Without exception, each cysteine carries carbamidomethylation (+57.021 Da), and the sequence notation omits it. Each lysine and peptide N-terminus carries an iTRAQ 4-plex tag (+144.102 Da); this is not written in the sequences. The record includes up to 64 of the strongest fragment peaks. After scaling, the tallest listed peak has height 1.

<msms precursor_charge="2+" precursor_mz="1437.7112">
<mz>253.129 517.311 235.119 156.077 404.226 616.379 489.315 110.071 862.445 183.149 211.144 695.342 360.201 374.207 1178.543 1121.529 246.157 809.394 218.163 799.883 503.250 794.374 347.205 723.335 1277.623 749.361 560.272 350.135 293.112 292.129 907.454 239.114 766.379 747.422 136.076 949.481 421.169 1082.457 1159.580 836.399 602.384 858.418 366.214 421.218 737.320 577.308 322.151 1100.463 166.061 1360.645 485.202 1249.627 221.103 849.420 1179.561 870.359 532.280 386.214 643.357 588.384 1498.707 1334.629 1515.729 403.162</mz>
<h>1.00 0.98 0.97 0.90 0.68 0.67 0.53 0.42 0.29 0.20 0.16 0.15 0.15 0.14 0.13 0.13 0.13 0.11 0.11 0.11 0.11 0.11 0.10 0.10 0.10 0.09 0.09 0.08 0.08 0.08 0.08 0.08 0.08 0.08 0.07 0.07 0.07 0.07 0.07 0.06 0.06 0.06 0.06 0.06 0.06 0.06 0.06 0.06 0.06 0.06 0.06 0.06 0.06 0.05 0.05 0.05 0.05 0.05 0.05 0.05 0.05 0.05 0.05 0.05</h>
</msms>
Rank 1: TTGIVMDSGDGVTHTVPIYEGYALPH
Conf.: very strong
Chemical formula: C125[13C]3H196N31[15N]O41S | Precursor error: +1.8 ppm | Cleavages seen: 16 of 25 | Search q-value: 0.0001 | Precursor neutral mass: 2873.408 Da | Peptide ends: one end was not made by the enzyme
Interpreted peaks: imm. H 110.071, imm. Y 136.076, y(1) 156.077, int. PI-CO 183.149, int. PI 211.144, a(1) 218.163, int. TH-H2O 221.103, y(2)-H2O 235.119, int. TH 239.114, b(1) 246.157, y(2) 253.129, int. GYA 292.129, int. YE 293.112, b(2) 347.205, int. YEG 350.135, y(3) 366.214, int. PIY 374.207, b(3)-H2O 386.214, b(3) 404.226, int. EGYA 421.169, a(4) 489.315, int. PIYE 503.250, b(4) 517.311, int. PIYEG 560.272, a(5) 588.384, b(5) 616.379, int. PIYEGY 723.335, b(6) 747.422, b(14)-H2O++ 749.361, b(15)-H2O++ 799.883, b(16)-H2O++ 849.420, b(16)++ 858.418, b(7) 862.445, b(8) 949.481, b(10) 1121.529, y(10) 1159.580, b(11) 1178.543, y(22)++ 1179.561, a(12) 1249.627, b(12) 1277.623, b(13)-H2O 1360.645, b(14) 1515.729

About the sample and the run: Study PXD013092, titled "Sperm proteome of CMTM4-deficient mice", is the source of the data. Species: Mus musculus. Experimental condition: material: sperm; itraq mix: Cmtm4 knockout and wild type. The sample was digested using trypsin. The mass spectrometer used for acquisition was Q Exactive.